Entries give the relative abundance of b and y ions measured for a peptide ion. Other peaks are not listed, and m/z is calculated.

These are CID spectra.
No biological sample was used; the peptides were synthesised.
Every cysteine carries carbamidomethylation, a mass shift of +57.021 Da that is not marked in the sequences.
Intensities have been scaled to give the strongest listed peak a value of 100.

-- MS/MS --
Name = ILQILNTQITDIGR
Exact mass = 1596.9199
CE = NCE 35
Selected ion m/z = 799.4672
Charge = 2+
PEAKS
227.175|2 (b2), 232.140|14 (y2), 345.224|28 (y3), 355.234|31 (b3), 452.248|3 (y8^2), 460.251|31 (y4)
468.318|31 (b4), 509.270|1 (y9^2), 561.299|62 (y5), 565.812|5 (y10^2), 581.402|42 (b5), 674.383|35 (y6)
686.383|43 (y12^2), 695.445|19 (b6), 742.925|11 (y13^2), 903.489|38 (y8), 924.551|16 (b8), 1017.532|100 (y9)
1037.635|36 (b9), 1130.616|69 (y10), 1138.683|17 (b10), 1243.700|32 (y11), 1253.710|13 (b11), 1366.794|36 (b12)
1371.759|5 (y12), 1423.816|5 (b13)

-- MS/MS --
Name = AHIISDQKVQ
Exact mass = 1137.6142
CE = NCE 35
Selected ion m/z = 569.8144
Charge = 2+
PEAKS
209.103|47 (b2), 246.145|8 (y2), 309.166|4 (y5^2), 319.169|6 (b6^2), 322.187|78 (b3), 352.682|2 (y6^2)
374.240|8 (y3), 383.198|2 (b7^2), 409.224|4 (y7^2), 435.271|33 (b4), 447.246|8 (b8^2), 465.766|4 (y8^2)
496.780|65 (b9^2), 502.298|69 (y4), 522.303|18 (b5), 534.296|31 (y9^2), 617.325|22 (y5), 637.330|31 (b6)
704.357|67 (y6), 765.389|12 (b7), 817.441|100 (y7), 893.484|24 (b8), 930.525|82 (y8), 992.552|33 (b9)

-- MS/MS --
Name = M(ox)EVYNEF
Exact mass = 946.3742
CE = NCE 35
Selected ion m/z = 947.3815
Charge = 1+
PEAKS
277.085|2 (b2), 376.154|21 (b3), 409.172|2 (y3), 539.217|17 (b4), 572.235|20 (y4), 653.260|16 (b5)
671.304|12 (y5), 782.303|100 (b6)

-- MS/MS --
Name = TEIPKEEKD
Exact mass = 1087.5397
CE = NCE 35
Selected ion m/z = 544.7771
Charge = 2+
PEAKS
231.098|52 (b2), 262.140|3 (y2), 324.664|1 (y5^2), 344.182|13 (b3), 373.190|8 (y6^2), 391.182|8 (y3)
414.211|1 (b7^2), 429.732|33 (y7^2), 441.234|2 (b4), 478.258|23 (b8^2), 494.253|5 (y8^2), 520.225|2 (y4)
569.329|1 (b5), 648.320|3 (y5), 698.372|12 (b6), 745.373|100 (y6), 827.415|9 (b7), 858.457|25 (y7)
955.509|2 (b8)

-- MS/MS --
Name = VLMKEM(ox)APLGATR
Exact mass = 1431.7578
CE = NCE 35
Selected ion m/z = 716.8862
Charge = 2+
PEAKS
213.160|2 (b2), 276.167|2 (y2), 344.200|4 (b3), 347.204|1 (y3), 404.225|6 (y4), 416.721|1 (y8^2)
458.735|2 (b8^2), 472.295|6 (b4), 515.277|1 (b9^2), 517.309|4 (y5), 543.788|4 (b10^2), 545.290|23 (y10^2)
579.307|12 (b11^2), 601.338|28 (b5), 610.810|60 (y11^2), 614.362|41 (y6), 629.830|1 (b12^2), 667.352|14 (y12^2)
685.399|100 (y7), 748.373|6 (b6), 819.410|11 (b7), 832.435|22 (y8), 961.477|51 (y9), 1029.547|4 (b9)
1089.572|10 (y10), 1157.606|2 (b11), 1220.613|6 (y11), 1258.653|2 (b12)

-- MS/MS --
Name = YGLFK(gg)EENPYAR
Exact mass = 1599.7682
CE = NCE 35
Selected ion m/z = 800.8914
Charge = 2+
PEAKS
246.156|3 (y2), 334.176|9 (b3), 375.182|1 (y6^2), 409.219|5 (y3), 481.245|3 (b4), 491.237|1 (b7^2)
506.272|90 (y4), 560.773|17 (y8^2), 596.785|1 (b9^2), 620.315|53 (y5), 634.307|52 (y9^2), 678.317|2 (b10^2)
690.849|36 (y10^2), 719.360|13 (y11^2), 723.382|49 (b5), 749.358|54 (y6), 852.425|22 (b6), 878.400|100 (y7)
981.468|28 (b7), 1095.510|40 (b8), 1120.538|53 (y8), 1192.563|3 (b9), 1267.607|13 (y9), 1355.627|5 (b10)
1426.664|17 (b11)

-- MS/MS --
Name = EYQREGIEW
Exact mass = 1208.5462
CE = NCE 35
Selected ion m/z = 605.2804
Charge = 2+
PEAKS
205.097|80 (y1), 293.113|8 (b2), 334.140|55 (y2), 353.661|22 (b5^2), 421.172|6 (b3), 438.714|12 (b7^2)
447.224|12 (y3), 459.227|14 (y7^2), 503.235|33 (b8^2), 504.245|24 (y4), 540.759|18 (y8^2), 577.273|65 (b4)
633.288|22 (y5), 706.315|16 (b5), 763.337|10 (b6), 789.389|49 (y6), 876.421|82 (b7), 917.448|27 (y7)
1005.464|100 (b8)

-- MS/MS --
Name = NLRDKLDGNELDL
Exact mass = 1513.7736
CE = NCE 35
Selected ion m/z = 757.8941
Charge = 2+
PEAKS
384.235|2 (b3), 499.262|6 (b4), 513.770|2 (b9^2), 578.291|5 (b10^2), 603.298|1 (y5), 627.357|12 (b5)
634.833|20 (b11^2), 644.331|4 (y11^2), 660.320|4 (y6), 692.347|100 (b12^2), 700.873|12 (y12^2), 740.441|13 (b6)
855.468|27 (b7), 888.431|2 (y8), 912.490|2 (b8), 1016.526|3 (y9), 1026.533|4 (b9), 1155.575|3 (b10)

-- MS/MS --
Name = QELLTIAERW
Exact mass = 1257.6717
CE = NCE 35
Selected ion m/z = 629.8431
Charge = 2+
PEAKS
205.097|20 (y1), 258.108|8 (b2), 361.198|16 (y2), 371.193|16 (b3), 484.277|12 (b4), 490.241|28 (y3)
501.293|8 (y8^2), 527.798|56 (b9^2), 561.278|100 (y4), 585.324|12 (b5), 674.362|48 (y5), 698.408|8 (b6)
775.410|88 (y6), 888.494|24 (y7), 1001.578|16 (y8), 1054.589|20 (b9)

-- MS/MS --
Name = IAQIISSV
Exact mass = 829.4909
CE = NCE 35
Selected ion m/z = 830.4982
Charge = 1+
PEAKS
313.187|32 (b3), 405.234|2 (y4), 426.271|57 (b4), 518.318|7 (y5), 539.355|100 (b5), 626.387|38 (b6)
646.377|8 (y6), 713.419|48 (b7)

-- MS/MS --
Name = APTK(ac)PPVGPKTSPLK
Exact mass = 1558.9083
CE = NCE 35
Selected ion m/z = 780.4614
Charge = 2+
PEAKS
357.250|3 (y3), 395.727|3 (b8^2), 440.250|17 (b4), 444.282|1 (y4), 463.787|1 (y9^2), 512.313|1 (y10^2)
537.303|2 (b5), 545.329|1 (y5), 560.840|15 (y11^2), 634.356|1 (b6), 645.893|9 (y12^2), 696.417|10 (y13^2)
707.409|3 (b14^2), 733.424|5 (b7), 744.943|7 (y14^2), 770.477|8 (y7), 827.499|9 (y8), 1015.594|1 (b10)
1023.620|9 (y10), 1120.672|100 (y11), 1203.673|5 (b12), 1290.778|2 (y12), 1391.826|2 (y13), 1413.810|1 (b14)

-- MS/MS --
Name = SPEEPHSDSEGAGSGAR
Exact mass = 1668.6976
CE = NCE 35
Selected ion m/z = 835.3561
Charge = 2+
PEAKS
303.178|1 (y3), 314.135|5 (b3), 390.210|1 (y4), 443.177|14 (b4), 447.231|9 (y5), 518.268|4 (y6)
540.230|1 (b5), 548.215|1 (b10^2), 565.745|29 (y12^2), 575.290|17 (y7), 576.726|3 (b11^2), 614.271|63 (y13^2)
677.289|5 (b6), 678.792|25 (y14^2), 704.332|6 (y8), 743.314|25 (y15^2), 748.300|1 (b16^2), 764.321|5 (b7)
791.364|51 (y9), 791.840|15 (y16^2), 879.348|14 (b8), 906.391|17 (y10), 966.380|2 (b9), 993.423|38 (y11)
1095.422|11 (b10), 1130.482|14 (y12), 1152.444|1 (b11), 1223.481|6 (b12), 1227.535|100 (y13), 1356.578|10 (y14)
1485.620|2 (y15), 1495.593|2 (b16)

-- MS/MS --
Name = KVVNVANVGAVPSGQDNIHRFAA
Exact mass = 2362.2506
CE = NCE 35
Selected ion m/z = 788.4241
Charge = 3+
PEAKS
308.160|2 (y3), 327.239|2 (b3), 412.753|2 (b8^2), 414.727|2 (y7^2), 441.282|7 (b4), 464.262|14 (y4)
472.241|1 (y8^2), 476.782|6 (b10^2), 526.317|2 (b11^2), 540.350|9 (b5), 564.781|6 (y10^2), 574.843|1 (b12^2)
601.320|17 (y5), 608.297|2 (y11^2), 611.388|5 (b6), 656.823|100 (y12^2), 706.357|13 (y13^2), 710.899|2 (b15^2)
714.405|4 (y6), 725.430|18 (b7), 741.876|4 (y14^2), 768.412|3 (b16^2), 770.387|38 (y15^2), 819.921|6 (y16^2)
824.499|12 (b8), 825.434|5 (b17^2), 828.448|7 (y7), 876.942|12 (y17^2), 881.520|9 (b9), 912.461|37 (y18^2)
943.474|5 (y8), 950.505|15 (b19^2), 952.557|35 (b10), 961.995|8 (y19^2), 1019.017|18 (y20^2), 1028.556|8 (b20^2)
1051.626|51 (b11), 1068.551|26 (y21^2), 1071.533|3 (y9), 1118.085|17 (y22^2), 1128.554|3 (y10), 1215.587|3 (y11)
1235.711|1 (b13), 1312.639|49 (y12), 1411.708|1 (y13), 1535.818|1 (b16), 1539.766|2 (y15)